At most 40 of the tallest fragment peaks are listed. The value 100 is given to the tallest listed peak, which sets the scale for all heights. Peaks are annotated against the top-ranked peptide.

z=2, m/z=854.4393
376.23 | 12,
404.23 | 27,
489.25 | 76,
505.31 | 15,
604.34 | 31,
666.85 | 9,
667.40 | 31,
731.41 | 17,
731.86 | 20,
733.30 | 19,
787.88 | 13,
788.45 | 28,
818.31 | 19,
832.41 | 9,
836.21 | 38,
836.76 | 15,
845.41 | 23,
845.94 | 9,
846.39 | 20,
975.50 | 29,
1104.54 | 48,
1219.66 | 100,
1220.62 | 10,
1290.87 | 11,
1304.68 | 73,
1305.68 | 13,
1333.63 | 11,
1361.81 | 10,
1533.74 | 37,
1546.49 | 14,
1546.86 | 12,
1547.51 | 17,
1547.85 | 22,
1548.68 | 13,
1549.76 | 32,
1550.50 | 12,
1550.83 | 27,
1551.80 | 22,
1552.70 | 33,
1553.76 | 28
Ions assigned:
- 489.25: y_5
- 1104.54: y_10
- 1304.68: y_12 +TV
- 404.23: b_1 +(+304.21)-V
- 505.31: b_2 +T
- 1219.66: b_8
- 1290.87: b_9 +A
- 1361.81: b_10 +A
- 1533.74: b_12 +GD
- 376.23: a_1
- 1333.63: a_10
- 604.34: y_6 or b_3
- 733.30: y_7 or b_4
- 975.50: y_9 or b_6
- 845.41: p-H2O^2
- 1220.62: b_8 13C
- 1305.68: y_12 13C
Possible peptides:
  (+304.21)-VTVEELEDAAGDR (99%)
Chemical formula: C65[13C]7H119N17[15N]2O28; Calculated mass: 1706.8647 Da; Error: -0.4 ppm; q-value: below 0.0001; Protein: Protein translocase subunit SecA (secA, A0A291Q9L4); Species: Streptomyces formicae; Neutral mass: 1706.864 Da; Order not fixed by the main ion series: E4-D8, G11-D12

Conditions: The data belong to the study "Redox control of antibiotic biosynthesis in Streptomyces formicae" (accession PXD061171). Source organism: Streptomyces formicae. Recorded for this sample: material: whole-cell biomass; medium: SFM agar; time: 5 days growth. Protease used: trypsin. Instrument: Orbitrap Eclipse; fragmentation: CID. Low-resolution MS/MS; allow 0.5 m/z on fragment masses.